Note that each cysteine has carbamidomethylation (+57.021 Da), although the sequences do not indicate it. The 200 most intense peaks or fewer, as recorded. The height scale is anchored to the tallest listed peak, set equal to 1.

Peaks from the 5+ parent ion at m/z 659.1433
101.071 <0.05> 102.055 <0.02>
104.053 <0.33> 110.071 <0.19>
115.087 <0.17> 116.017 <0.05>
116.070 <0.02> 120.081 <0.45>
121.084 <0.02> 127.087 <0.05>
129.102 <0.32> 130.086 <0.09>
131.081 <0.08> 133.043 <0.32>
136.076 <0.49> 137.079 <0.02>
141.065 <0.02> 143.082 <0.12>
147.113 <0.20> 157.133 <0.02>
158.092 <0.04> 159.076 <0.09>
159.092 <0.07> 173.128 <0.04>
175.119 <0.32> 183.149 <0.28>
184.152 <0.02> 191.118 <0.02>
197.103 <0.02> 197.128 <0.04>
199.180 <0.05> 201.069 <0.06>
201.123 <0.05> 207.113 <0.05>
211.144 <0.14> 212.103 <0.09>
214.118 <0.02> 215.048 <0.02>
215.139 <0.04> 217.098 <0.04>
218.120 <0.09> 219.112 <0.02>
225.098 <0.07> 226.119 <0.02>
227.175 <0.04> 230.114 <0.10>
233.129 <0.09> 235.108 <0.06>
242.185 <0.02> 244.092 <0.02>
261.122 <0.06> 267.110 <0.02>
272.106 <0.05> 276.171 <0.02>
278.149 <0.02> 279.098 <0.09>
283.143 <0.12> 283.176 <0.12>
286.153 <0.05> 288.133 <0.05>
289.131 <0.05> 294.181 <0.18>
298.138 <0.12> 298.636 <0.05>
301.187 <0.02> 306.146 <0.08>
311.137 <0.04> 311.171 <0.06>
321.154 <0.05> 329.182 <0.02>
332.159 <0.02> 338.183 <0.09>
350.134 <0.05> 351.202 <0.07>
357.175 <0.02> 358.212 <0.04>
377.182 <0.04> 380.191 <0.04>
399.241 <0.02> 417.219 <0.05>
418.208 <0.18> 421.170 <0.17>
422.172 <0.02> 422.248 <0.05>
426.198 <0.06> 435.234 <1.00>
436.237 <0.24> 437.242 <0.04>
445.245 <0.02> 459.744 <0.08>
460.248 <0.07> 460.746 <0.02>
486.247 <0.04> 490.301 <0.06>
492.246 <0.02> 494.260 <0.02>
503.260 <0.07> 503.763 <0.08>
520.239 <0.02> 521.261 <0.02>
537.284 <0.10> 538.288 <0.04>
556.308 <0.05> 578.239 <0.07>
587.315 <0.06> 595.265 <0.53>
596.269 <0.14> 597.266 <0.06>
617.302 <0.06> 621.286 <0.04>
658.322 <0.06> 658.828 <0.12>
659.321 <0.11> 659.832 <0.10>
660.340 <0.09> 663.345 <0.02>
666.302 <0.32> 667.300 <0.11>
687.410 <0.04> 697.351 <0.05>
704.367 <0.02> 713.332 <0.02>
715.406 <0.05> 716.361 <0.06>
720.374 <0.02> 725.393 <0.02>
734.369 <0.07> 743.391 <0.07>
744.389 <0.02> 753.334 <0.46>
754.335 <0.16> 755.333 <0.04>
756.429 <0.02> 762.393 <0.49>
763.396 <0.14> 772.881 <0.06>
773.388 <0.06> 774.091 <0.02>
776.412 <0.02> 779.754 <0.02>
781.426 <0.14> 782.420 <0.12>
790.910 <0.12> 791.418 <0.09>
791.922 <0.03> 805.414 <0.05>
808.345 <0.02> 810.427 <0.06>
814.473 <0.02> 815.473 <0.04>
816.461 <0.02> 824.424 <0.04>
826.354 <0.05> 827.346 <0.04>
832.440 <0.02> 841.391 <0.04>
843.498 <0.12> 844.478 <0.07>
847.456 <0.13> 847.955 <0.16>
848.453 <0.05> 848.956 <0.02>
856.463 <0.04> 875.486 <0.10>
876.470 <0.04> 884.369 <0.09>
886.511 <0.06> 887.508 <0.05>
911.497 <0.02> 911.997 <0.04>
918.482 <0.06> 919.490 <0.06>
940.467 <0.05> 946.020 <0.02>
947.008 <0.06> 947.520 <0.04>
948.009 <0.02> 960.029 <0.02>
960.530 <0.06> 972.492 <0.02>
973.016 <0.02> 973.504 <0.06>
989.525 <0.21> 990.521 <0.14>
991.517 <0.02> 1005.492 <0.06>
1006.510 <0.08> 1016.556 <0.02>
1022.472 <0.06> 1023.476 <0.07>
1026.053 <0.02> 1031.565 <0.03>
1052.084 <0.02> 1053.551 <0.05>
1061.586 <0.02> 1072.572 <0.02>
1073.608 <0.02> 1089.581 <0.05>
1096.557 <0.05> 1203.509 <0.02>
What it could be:
- AAYDVTLKPHHSFLIKPIFSAAMSACPYR [99%]
PTMs: only the fixed ones
Calculated monoisotopic mass: 3290.6733 Da
Intensity explained: 56%
Bond coverage: 20 of 28
Protein: Glycolipid transfer protein HET-C2 (NCU07947, Q7S937)
Annotation: 104.053 imm M; 110.071 imm H; 115.087 a2; 120.081 imm F; 121.084 imm F M+1; 131.081 SA-CO internal; 133.043 imm C(cam); 136.076 imm Y; 137.079 imm Y M+1; 141.065 SA-H2O internal; 143.082 b2; 158.092 y1-NH3; 159.076 SA internal; 173.128 VT-CO internal; 175.119 y1; 183.149 PI-CO internal; 184.152 PI-CO internal M+1; 197.103 HS-CO internal; 197.128 TL-H2O internal; 199.180 LI-CO internal; 201.123 VT internal; 207.113 AY-CO internal; 211.144 PI internal; 212.103 SAA-H2O internal; 215.139 TL internal; 218.120 y3²⁺; 225.098 HS internal; 227.175 LI internal; 230.114 SAA internal; 233.129 PY-CO internal; 235.108 AY internal; 242.185 LK internal; 261.122 PY internal; 278.149 a3; 279.098 YD internal; 288.133 b3-H2O; 298.138 y4²⁺; 306.146 b3; 321.154 y2-NH3; 338.183 y2; 350.134 AYD internal; 358.212 PIF internal; 377.182 FSAA internal; 418.208 y3-NH3; 421.170 b4; 422.172 b4 M+1; 435.234 y3; 436.237 y3 M+1; 437.242 y3 M+2; 445.245 PIFS internal; 492.246 a5; 520.239 b5; 578.239 y4-NH3; 587.315 PIFSAA internal; 595.265 y4; 596.269 y4 M+1; 621.286 b6; 666.302 y5; 667.300 y5 M+1; 716.361 b7-H2O; 734.369 b7; 753.334 y6; 754.335 y6 M+1; 755.333 y6 M+2; 779.754 b21³⁺; 790.910 b14²⁺; 791.418 b14²⁺ M+1; 791.922 b14²⁺ M+2; 847.456 b15²⁺; 847.955 b15²⁺ M+1; 848.453 b15²⁺ M+2; 848.956 b15²⁺ M+3; 884.369 y7; 911.497 b16²⁺; 960.029 b17²⁺; 1016.556 b18²⁺; 1096.557 b10

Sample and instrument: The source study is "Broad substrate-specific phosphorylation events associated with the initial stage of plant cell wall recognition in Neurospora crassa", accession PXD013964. Species of origin: Neurospora crassa. Sample details: strain: FGSC 2489; genotype: wild type; medium: Vogel's salts, pre-grown on 2% sucrose; treatment: glucomannodextrins; dose: 2 mM; time: 2 minute. The peptides come from proteins digested with trypsin. The instrument was Q Exactive.